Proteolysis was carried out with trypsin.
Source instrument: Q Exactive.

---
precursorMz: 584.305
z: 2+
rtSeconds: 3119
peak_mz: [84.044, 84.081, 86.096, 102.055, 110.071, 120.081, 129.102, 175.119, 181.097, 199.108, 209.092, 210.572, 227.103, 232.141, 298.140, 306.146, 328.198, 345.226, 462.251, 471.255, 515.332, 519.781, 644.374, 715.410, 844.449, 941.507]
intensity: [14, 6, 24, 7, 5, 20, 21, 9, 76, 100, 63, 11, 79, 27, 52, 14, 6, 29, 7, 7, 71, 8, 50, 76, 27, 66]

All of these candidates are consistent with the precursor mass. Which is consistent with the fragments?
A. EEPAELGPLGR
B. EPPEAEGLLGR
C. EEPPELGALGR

Answer: B
The b and y ions that match come to 4 for A, 11 for B and 5 for C.

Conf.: 0.99
Matched peaks: 84.04 immonium E-H2O, 86.10 immonium L/I, 102.06 a1, 175.12 y1, 199.11 a2, 209.09 b2-H2O, 227.10 b2, 232.14 y2, 298.14 int. PEA, 306.15 b3-H2O, 328.20 y3-NH3, 345.23 y3, 462.25 y9-H2O^2, 471.26 y9^2, 515.33 y5, 519.78 y10^2, 644.37 y6, 715.41 y7, 844.45 y8, 941.51 y9